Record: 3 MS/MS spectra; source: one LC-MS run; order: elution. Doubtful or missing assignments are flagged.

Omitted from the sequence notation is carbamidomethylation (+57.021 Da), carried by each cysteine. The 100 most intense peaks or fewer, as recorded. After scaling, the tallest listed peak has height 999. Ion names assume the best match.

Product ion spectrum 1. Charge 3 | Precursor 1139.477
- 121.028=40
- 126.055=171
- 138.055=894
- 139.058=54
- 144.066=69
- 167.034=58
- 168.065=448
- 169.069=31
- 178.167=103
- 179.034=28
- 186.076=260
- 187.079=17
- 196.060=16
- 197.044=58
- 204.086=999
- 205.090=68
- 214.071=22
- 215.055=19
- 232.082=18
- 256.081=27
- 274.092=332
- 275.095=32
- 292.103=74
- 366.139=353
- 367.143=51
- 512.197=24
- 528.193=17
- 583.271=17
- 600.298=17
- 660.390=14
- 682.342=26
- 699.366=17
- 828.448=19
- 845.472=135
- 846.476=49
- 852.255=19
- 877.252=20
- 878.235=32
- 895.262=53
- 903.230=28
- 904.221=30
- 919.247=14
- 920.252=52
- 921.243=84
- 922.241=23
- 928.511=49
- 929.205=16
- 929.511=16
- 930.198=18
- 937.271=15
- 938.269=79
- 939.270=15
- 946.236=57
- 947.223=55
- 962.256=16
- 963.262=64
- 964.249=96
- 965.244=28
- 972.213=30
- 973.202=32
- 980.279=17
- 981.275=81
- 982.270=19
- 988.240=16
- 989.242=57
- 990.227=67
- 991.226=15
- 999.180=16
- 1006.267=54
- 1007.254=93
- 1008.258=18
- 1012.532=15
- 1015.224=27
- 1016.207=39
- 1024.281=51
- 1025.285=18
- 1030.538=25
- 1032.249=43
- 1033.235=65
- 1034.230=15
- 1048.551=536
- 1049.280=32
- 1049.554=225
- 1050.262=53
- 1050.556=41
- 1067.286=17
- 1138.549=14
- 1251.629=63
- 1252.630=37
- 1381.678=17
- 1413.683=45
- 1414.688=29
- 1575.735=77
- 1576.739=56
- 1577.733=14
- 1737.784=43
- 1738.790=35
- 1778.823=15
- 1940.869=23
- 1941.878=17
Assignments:
mz,ion
660.39,y6
600.30,b6
699.37,b7
583.27,b6-NH3
682.34,b7-NH3
138.06,HexNAc fragment
144.07,HexNAc fragment
168.07,HexNAc-2H2O
186.08,HexNAc-H2O
204.09,HexNAc
274.09,NeuAc-H2O
292.10,NeuAc
366.14,HexHexNAc
512.20,HexHexNAcFuc
528.19,Hex2HexNAc
845.47,Y0
1048.55,Y1
1251.63,Y2
1413.68,Y3
1575.74,Y4
1737.78,Y5
139.06,HexNAc fragment iso1
169.07,HexNAc-2H2O iso1
187.08,HexNAc-H2O iso1
205.09,HexNAc iso1
275.10,NeuAc-H2O iso1
367.14,HexHexNAc iso1
846.48,Y0 iso1
1049.55,Y1 iso1
1050.56,Y1 iso2
1252.63,Y2 iso1
1414.69,Y3 iso1
1576.74,Y4 iso1
1577.73,Y4 iso2
1738.79,Y5 iso1
Proposed peptide: ANATIEVK plus an N-glycan near 2571 Da; its composition is open
Probability correct: 90%

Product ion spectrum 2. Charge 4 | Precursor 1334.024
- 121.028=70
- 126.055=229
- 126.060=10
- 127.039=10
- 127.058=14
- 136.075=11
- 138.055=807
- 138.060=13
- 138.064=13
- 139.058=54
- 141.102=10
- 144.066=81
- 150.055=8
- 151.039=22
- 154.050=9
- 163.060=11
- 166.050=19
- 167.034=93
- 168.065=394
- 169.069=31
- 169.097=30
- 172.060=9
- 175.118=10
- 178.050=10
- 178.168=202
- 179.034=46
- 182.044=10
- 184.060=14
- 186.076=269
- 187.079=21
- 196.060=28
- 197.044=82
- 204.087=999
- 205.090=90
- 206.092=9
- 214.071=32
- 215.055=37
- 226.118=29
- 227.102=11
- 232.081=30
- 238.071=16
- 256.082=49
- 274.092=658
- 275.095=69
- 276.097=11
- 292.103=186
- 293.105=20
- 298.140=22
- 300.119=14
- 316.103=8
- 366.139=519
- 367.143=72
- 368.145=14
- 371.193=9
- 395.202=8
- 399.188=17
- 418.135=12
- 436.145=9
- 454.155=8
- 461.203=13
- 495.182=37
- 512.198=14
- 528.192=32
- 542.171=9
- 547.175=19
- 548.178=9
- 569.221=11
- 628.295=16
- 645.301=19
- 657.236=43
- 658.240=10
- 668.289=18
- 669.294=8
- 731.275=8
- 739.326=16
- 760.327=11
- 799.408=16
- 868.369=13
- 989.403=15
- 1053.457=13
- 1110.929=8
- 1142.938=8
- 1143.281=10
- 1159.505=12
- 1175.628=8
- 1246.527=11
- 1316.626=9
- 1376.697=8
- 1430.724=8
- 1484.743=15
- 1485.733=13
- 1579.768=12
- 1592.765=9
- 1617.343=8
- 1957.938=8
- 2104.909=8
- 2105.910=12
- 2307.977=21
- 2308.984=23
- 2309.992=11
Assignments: no assignments
Proposed peptide: no confident match

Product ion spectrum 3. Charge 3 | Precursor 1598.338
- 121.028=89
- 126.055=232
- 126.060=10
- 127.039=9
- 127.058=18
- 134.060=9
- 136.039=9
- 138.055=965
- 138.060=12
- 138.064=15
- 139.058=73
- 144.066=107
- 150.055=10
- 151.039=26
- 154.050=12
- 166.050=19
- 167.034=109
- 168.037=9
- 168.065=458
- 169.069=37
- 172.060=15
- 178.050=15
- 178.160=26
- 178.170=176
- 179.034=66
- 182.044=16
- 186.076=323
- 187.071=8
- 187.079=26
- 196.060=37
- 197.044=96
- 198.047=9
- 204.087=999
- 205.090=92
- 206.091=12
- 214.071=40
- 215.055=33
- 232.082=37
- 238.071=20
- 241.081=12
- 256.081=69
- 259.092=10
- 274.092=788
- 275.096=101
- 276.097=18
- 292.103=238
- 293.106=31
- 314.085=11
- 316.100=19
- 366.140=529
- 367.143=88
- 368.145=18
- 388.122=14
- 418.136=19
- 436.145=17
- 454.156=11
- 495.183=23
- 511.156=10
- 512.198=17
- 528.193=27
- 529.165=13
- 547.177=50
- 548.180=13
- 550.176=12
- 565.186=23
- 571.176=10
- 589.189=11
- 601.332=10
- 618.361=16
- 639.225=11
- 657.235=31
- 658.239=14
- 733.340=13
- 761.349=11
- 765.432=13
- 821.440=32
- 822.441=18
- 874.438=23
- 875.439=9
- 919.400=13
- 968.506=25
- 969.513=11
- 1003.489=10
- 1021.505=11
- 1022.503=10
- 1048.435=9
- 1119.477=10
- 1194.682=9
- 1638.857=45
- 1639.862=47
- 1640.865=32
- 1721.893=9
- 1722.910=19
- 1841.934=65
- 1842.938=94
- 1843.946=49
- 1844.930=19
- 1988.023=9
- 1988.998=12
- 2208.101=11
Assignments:
mz,ion
618.36,y5
765.43,y6
761.35,b7
874.44,b8
1021.51,b9
138.06,HexNAc fragment
144.07,HexNAc fragment
168.07,HexNAc-2H2O
186.08,HexNAc-H2O
204.09,HexNAc
274.09,NeuAc-H2O
292.10,NeuAc
366.14,HexHexNAc
512.20,HexHexNAcFuc
528.19,Hex2HexNAc
657.24,HexHexNAcNeuAc
1638.86,Y0
1841.93,Y1
139.06,HexNAc fragment iso1
169.07,HexNAc-2H2O iso1
187.08,HexNAc-H2O iso1
205.09,HexNAc iso1
206.09,HexNAc iso2
275.10,NeuAc-H2O iso1
276.10,NeuAc-H2O iso2
293.11,NeuAc iso1
367.14,HexHexNAc iso1
368.15,HexHexNAc iso2
658.24,HexHexNAcNeuAc iso1
875.44,b8 iso1
1022.50,b9 iso1
1639.86,Y0 iso1
1640.87,Y0 iso2
1842.94,Y1 iso1
1843.95,Y1 iso2
Proposed peptide: MTQESALIFPFLNK carrying about 3153 Da of N-glycan of unsettled composition, taking the precursor as the M+1 isotope peak
Probability correct: 90%

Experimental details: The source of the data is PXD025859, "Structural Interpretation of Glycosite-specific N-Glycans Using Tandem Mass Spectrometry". Proteins reduced (DTT), alkylated (iodoacetamide), trypsin digested twice, desalted on C18/HLB; intact glycopeptides enriched by Oasis MAX and/or ZIC-HILIC in different orders; some treated with exoglycosidases; LC-MS/MS on Orbitrap Fusion Lumos with stepped collision energy. Sample details: organism: Mus musculus; material: brain; treatment: untreated; extract: C18 desalting, MAX then HILIC glycopeptide enrichment. The protein sample was treated with trypsin for digestion. Note that the data were acquired on Orbitrap Fusion Lumos with HCD fragmentation.